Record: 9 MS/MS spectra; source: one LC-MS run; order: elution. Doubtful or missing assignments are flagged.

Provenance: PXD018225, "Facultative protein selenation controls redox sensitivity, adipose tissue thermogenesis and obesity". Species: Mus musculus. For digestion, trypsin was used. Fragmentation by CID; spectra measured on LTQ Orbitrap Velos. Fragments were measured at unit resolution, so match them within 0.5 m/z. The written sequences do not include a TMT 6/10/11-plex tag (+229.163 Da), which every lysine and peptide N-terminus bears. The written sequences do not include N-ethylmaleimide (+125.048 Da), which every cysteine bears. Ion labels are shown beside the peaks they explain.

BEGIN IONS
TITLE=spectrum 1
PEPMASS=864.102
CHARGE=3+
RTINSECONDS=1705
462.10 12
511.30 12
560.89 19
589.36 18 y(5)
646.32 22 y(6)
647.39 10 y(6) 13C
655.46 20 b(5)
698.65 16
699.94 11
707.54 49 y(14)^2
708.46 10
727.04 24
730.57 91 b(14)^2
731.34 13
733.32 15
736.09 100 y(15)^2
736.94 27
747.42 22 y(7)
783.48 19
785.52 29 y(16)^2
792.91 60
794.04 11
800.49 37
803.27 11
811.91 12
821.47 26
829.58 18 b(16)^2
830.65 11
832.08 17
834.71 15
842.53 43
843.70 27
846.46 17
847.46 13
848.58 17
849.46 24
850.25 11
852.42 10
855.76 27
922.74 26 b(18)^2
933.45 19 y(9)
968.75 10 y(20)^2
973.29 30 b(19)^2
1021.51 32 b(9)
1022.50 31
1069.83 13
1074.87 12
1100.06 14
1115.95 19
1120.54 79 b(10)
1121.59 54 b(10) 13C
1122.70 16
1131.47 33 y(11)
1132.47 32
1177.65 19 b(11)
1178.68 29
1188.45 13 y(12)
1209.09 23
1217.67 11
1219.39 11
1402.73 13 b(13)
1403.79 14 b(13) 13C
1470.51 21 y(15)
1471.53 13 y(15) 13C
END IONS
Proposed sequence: TGPP(+15.99)GPP(+15.99)GVVGPQGPTGETGPMGER, 0.35 or something else, 0.65

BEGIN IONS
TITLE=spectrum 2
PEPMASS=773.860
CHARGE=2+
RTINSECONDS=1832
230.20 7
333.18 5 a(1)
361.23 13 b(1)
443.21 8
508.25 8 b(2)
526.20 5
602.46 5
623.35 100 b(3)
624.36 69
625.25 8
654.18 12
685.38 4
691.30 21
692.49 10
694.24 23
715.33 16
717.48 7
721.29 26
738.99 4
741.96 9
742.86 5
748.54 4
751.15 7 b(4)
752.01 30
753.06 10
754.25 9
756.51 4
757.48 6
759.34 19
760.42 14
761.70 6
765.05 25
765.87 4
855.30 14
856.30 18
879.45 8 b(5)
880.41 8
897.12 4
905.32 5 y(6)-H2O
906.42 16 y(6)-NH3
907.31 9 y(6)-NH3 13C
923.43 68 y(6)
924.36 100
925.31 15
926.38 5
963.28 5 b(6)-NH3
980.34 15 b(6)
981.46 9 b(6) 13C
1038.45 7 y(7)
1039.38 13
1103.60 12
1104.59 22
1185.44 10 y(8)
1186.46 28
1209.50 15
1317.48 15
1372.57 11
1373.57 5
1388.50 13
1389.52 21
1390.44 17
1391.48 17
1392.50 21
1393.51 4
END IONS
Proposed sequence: MFDQQTCYR isolated at M+1, 0.95
Explained intensity: 28% | Bond coverage: 6 of 8 | Protein match: A-kinase anchor protein 13 (Akap13, E9Q394) | Residues: 1627-1635

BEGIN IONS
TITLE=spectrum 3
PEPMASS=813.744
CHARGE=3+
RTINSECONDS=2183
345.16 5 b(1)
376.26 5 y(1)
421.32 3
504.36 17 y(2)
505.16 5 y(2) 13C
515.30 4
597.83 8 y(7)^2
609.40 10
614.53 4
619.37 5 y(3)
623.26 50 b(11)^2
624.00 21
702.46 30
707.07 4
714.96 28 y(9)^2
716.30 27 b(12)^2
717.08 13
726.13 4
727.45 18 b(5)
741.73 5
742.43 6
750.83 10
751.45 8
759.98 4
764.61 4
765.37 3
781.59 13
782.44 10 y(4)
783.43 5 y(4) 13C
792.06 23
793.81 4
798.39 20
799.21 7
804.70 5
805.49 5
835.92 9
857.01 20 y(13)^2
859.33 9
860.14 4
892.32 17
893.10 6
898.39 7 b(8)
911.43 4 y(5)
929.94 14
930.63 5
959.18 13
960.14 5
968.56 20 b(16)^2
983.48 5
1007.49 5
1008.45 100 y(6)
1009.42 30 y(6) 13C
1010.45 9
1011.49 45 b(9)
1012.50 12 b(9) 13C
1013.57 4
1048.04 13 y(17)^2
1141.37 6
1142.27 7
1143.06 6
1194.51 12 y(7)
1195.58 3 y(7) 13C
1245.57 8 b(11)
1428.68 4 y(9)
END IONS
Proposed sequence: N(+0.98)GNPNGGGLPHWPEYDQK, 0.70 or NGNPN(+0.98)GGGLPHWPEYDQK, 0.25
These differ only in where the modification sits.
Protein match: Carboxylesterase 1D (Ces1d, Q8VCT4) | Residues: 504-521

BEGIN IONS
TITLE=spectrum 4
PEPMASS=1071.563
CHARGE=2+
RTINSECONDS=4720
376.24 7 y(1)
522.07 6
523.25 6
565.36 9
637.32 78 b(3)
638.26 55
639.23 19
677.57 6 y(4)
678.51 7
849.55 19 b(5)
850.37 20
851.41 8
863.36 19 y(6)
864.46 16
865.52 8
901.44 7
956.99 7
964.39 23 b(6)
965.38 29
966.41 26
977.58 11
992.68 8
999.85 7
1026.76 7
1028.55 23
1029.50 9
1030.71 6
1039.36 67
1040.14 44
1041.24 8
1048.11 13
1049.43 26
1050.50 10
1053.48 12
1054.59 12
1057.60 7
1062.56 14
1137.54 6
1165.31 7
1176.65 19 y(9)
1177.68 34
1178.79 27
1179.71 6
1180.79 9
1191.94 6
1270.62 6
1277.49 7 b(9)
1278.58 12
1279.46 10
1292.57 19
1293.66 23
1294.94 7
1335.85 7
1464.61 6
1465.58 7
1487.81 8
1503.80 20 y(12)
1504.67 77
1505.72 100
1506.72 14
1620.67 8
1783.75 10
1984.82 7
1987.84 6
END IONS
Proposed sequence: EYDPDDSLIGEITSK isolated at M+2, 0.99
Explained intensity: 18% | Bond coverage: 6 of 14 | Protein match: S-adenosyl-L-methionine-dependent tRNA 4-demethylwyosine synthase TYW1 (Tyw1, Q8BJM7) | Residues: 107-121

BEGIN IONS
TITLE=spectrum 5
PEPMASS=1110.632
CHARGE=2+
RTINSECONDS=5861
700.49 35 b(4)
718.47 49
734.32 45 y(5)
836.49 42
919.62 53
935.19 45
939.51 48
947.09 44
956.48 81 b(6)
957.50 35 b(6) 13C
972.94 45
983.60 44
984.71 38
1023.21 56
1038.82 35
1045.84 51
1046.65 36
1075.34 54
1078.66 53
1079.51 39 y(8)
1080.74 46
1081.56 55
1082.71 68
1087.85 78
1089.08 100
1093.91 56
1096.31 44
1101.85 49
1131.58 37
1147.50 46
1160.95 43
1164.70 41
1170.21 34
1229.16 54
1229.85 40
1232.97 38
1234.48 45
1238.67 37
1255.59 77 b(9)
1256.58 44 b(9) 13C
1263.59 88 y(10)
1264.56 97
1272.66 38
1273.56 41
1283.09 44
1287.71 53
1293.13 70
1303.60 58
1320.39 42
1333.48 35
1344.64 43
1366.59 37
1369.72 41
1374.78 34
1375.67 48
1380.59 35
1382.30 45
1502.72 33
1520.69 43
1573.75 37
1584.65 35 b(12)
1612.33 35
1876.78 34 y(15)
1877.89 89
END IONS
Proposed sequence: LPFLQQPSDMVVTSAK isolated at M+1, 0.70 or something else, 0.30

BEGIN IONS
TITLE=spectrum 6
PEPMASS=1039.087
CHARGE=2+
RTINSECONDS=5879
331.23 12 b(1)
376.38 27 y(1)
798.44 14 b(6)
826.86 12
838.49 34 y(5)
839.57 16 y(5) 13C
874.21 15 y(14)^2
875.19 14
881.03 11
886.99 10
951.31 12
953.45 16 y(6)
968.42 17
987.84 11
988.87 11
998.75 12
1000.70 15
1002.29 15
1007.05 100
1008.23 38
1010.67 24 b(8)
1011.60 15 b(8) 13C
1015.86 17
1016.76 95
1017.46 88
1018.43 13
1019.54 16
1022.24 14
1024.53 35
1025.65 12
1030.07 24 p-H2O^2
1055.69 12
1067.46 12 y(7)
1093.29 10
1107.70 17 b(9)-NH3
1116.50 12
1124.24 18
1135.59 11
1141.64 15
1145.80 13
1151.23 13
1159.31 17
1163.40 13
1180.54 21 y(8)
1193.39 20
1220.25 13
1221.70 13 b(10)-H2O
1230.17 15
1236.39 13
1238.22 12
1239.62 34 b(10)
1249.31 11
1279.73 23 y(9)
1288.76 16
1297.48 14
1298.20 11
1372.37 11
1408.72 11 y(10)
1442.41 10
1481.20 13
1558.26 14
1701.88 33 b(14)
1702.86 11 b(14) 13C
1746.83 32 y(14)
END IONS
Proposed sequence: TPAGLQ(+0.98)VLNDYLADK, 0.98
Explained intensity: 32% | Bond coverage: 8 of 14

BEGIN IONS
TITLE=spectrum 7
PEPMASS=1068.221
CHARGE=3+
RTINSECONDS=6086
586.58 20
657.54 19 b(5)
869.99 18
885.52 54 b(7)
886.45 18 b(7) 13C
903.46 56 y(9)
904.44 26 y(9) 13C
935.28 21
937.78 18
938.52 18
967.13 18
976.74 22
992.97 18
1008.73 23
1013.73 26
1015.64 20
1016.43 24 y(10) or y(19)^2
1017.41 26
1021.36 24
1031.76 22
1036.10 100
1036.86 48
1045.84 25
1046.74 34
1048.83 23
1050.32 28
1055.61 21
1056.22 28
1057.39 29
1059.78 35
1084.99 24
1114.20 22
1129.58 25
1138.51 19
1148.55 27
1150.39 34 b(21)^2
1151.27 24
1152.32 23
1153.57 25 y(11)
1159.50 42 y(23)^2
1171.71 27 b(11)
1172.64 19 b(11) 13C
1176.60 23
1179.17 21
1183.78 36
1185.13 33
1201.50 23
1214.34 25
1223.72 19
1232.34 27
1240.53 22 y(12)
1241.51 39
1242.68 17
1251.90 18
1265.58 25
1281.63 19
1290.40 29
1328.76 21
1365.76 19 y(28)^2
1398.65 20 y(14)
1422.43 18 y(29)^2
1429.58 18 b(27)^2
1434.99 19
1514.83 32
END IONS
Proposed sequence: ELGGAIDSGAAYVLEQASSHIGNSTQAAVR isolated at M+1, 0.70 or ELGGAIDSGAAYVLEQ(+0.98)ASSHIGNSTQAAVR, 0.10 or something else, 0.20
The 1 Da shift has two readings: isotope or deamidation.
Protein match: Atlastin-3 (Atl3, Q91YH5) | Residues: 498-527

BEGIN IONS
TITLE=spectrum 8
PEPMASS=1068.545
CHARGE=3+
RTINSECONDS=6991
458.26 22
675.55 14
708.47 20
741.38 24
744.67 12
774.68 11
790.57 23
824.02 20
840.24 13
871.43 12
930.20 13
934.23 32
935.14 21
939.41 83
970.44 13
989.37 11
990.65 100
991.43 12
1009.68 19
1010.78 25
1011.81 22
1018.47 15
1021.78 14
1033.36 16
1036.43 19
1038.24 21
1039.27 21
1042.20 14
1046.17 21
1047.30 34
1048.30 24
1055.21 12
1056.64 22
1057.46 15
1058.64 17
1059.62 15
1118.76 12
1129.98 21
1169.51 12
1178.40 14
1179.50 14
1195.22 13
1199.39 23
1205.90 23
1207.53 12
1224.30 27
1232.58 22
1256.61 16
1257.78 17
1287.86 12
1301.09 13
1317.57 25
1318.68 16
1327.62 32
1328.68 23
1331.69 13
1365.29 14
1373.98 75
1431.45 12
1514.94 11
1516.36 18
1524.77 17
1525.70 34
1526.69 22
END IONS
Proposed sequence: not identified

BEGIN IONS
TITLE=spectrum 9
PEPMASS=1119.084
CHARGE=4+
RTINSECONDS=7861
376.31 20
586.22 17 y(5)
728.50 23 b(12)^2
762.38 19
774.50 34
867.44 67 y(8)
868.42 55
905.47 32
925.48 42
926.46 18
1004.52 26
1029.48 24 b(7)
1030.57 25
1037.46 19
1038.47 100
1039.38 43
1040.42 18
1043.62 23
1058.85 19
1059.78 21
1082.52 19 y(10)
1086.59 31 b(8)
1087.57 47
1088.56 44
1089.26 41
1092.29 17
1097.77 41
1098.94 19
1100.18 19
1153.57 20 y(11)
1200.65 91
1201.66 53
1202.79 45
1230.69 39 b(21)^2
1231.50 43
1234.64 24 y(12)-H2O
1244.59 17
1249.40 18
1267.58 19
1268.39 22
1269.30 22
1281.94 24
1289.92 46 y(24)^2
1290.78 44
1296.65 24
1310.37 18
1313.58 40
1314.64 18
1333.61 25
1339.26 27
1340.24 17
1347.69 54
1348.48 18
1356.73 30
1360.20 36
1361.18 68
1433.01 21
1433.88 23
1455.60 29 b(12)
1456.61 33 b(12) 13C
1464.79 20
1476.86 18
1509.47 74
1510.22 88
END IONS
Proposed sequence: YTLSYTAGPQGSPLLDPDIQITGNNIM(+15.99)LVASQPALQGPER isolated at M+2, 0.20 or YTLSYTAGPQGSPLLDPDIQITGNN(+0.98)IM(+15.99)LVASQPALQGPER isolated at M+1, 0.15 or YTLSYTAGPQGSPLLDPDIQITGN(+0.98)NIM(+15.99)LVASQPALQGPER isolated at M+1, 0.15 or something else, 0.50
The 1 Da shift has two readings: isotope or deamidation.